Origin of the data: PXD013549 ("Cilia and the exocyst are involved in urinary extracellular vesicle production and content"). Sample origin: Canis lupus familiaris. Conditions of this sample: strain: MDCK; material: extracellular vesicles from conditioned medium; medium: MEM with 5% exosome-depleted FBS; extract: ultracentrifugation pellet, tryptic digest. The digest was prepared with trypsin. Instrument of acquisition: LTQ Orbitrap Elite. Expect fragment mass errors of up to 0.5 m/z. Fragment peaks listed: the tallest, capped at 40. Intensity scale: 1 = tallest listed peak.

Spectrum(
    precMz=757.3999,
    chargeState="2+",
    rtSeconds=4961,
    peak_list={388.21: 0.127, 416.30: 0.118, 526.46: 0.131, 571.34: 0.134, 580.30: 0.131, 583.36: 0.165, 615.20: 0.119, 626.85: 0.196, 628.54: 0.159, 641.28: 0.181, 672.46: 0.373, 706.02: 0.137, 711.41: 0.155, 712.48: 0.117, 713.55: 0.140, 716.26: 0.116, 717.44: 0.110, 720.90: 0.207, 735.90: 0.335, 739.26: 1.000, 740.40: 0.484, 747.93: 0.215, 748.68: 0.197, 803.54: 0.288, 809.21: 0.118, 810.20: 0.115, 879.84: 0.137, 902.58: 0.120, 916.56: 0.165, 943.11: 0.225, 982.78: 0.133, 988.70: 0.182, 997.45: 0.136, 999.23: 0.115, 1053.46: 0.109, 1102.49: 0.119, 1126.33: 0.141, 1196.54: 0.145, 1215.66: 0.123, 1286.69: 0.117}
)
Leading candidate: [Carbamidomethyl]-VAAIDALNDGELQK (0.65)
Precursor neutral mass: 1512.785 Da
Ions assigned: 388.21 y3, 580.30 b6-H2O, 672.46 y6-NH3, 711.41 b7, 803.54 y7, 916.56 y8, 997.45 b10, 1102.49 y10, 1215.66 y11, 1286.69 y12